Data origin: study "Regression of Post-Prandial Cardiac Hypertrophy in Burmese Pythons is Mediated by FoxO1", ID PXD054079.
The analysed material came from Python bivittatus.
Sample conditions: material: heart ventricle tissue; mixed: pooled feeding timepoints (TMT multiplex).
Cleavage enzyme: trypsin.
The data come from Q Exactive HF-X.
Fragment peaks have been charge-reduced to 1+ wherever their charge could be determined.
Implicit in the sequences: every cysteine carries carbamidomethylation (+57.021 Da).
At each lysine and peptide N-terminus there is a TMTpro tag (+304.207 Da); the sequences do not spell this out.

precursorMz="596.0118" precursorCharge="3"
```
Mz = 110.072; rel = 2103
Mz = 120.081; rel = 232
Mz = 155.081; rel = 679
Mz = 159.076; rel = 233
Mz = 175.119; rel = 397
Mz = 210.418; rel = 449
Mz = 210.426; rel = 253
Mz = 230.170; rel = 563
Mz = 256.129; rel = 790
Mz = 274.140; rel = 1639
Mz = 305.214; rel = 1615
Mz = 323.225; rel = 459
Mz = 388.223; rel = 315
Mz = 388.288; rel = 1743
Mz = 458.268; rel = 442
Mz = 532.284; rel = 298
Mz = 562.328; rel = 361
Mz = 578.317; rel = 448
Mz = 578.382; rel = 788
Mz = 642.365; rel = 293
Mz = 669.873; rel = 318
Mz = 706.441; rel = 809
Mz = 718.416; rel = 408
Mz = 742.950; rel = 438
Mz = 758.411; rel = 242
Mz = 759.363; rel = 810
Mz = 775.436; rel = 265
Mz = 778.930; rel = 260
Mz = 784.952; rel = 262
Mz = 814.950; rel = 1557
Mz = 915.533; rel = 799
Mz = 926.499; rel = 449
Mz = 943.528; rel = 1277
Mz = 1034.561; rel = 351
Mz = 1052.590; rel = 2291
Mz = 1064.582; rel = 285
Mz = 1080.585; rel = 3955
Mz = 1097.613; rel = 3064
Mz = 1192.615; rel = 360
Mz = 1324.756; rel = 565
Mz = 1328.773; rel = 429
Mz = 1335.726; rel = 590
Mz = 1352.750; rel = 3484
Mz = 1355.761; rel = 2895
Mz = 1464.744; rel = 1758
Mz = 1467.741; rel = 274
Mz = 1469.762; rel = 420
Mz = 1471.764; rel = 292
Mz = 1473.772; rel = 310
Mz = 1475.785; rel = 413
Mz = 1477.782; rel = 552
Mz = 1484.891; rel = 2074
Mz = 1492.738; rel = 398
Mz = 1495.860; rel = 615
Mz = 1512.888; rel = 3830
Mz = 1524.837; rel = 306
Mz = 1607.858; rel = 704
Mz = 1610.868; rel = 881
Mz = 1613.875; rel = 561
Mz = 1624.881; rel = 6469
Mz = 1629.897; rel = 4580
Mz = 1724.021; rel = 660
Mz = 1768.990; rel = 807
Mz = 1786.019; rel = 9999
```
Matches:
#1 REQGPAHKPGT (prob. 99%)
Chemical formula: C65[13C]14H130N20[15N]4O22 | Monoisotopic mass: 1785.0143 Da | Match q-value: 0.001 | Precursor neutral mass: 1785.014 Da
Annotation: 1786.019 parent, 1080.585 b7, 1512.888 b8, 1052.590 a7, 110.072 H immonium, 1484.891 a8, 274.140 y3, 305.214 whole tag, 943.528 b6, 706.441 y4, 915.533 a6, 256.129 y3-H2O, 1495.860 b8-NH3, 926.499 b6-NH3, 718.416 b3, 388.223 b4 2+, 532.284 b7-NH3 2+, 775.436 b4, 758.411 b4-NH3, 159.076 y2-H2O